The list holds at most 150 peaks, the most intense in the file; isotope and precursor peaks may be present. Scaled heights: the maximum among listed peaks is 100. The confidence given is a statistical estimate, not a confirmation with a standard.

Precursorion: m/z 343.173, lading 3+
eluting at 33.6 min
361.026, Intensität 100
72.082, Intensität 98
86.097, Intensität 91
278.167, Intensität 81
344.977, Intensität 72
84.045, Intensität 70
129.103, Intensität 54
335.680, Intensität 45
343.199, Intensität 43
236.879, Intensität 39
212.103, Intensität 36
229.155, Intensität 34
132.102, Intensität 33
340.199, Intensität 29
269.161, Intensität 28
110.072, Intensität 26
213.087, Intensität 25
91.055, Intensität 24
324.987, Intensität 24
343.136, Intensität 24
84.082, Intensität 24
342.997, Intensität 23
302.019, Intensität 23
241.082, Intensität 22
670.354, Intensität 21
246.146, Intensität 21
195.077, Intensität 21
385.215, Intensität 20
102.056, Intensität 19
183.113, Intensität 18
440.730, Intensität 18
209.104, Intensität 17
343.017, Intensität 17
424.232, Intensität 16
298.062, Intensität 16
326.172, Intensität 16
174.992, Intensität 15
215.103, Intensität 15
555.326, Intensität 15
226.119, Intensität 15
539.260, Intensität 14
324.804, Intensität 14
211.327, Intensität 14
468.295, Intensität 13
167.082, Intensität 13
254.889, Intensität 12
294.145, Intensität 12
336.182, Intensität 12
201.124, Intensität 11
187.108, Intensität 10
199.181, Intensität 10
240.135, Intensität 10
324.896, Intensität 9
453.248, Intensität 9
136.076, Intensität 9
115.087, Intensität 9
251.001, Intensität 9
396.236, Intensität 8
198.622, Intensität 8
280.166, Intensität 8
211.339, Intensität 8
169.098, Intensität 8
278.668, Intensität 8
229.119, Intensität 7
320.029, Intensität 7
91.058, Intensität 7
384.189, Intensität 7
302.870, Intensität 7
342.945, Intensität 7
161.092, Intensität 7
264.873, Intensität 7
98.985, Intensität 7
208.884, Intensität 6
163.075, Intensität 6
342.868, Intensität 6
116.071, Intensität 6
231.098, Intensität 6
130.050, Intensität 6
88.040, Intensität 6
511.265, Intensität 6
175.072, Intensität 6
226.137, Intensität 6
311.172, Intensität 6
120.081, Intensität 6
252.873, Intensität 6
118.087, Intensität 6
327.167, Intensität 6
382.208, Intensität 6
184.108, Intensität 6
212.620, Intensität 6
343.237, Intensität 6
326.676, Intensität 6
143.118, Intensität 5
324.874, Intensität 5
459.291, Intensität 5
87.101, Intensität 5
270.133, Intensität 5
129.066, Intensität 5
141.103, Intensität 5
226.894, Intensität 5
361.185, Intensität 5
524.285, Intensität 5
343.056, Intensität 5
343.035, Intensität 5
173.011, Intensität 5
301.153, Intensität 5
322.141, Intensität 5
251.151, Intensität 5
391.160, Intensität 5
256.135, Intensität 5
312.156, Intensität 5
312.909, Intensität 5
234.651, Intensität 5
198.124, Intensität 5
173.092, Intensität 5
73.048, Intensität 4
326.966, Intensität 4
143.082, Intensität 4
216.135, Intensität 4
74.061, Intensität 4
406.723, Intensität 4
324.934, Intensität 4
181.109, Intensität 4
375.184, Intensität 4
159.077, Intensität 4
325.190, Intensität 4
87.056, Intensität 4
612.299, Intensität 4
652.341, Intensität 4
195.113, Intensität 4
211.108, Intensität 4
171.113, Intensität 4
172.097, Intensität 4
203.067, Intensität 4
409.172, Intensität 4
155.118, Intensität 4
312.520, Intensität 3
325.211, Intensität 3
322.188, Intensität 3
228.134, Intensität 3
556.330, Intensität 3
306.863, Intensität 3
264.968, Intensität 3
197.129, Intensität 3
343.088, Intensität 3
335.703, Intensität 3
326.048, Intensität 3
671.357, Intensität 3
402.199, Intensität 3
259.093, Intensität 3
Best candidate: EEVDSKAHL, probability 99%
Monoisotopic mass: 1026.4982 Da | Matched intensity: 37% | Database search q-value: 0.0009 | Source protein: Zinc finger protein 579 (ZNF579, Q8NAF0) | Position in protein: 546-554 | Organism: Homo sapiens
Identified fragments: 72.082 -> immonium V; 84.045 -> immonium E-H2O; 84.082 -> immonium K-NH3; 86.097 -> immonium L/I; 87.101 -> immonium L/I isotope; 88.040 -> immonium D; 102.056 -> a1; 110.072 -> immonium H; 132.102 -> y1; 226.137 -> y4-NH3^2; 231.098 -> a2; 234.651 -> y4^2; 241.082 -> b2-H2O; 251.151 -> y2-H2O; 259.093 -> b2; 269.161 -> y2; 278.167 -> y5^2; 278.668 -> y5^2 isotope; 322.188 -> y3-H2O; 327.167 -> y6-NH3^2; 335.680 -> y6^2; 336.182 -> y6^2 isotope; 340.199 -> y3; 385.215 -> y7^2; 402.199 -> internal DSKA; 424.232 -> internal SKAH; 440.730 -> y8-H2O^2; 468.295 -> y4; 555.326 -> y5; 556.330 -> y5 isotope; 652.341 -> y6-H2O; 670.354 -> y6; 671.357 -> y6 isotope

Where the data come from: The material is from Homo sapiens. Sample details: strain: HAP1; material: cultured cells; extract: HLA class I immunopeptides (W6/32 immunoprecipitation). Protease: none. Peptides were fragmented with HCD and the spectra were recorded on Q Exactive HF.